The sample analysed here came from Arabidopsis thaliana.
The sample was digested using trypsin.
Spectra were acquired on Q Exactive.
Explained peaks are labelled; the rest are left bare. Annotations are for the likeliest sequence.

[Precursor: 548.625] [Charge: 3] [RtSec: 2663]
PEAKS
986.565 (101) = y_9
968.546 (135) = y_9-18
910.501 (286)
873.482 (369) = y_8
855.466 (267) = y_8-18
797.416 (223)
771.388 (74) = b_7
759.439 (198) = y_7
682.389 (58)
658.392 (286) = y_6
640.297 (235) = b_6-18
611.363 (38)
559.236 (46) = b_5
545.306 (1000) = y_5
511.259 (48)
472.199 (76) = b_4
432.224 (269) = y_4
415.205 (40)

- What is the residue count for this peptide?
  Residue count: 15.

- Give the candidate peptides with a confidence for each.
  DQVESVINTIIEGAR [confident]

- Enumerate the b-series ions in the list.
  b4, b5 and b7.

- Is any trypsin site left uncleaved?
  It has none.

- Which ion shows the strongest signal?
  mz=545.306; ion=y_5; description=the last 5 residues (IEGAR), charge 1+

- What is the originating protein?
  Nitrogen regulatory protein P-II homolog (GLB1, Q9ZST4), residues 142 to 156.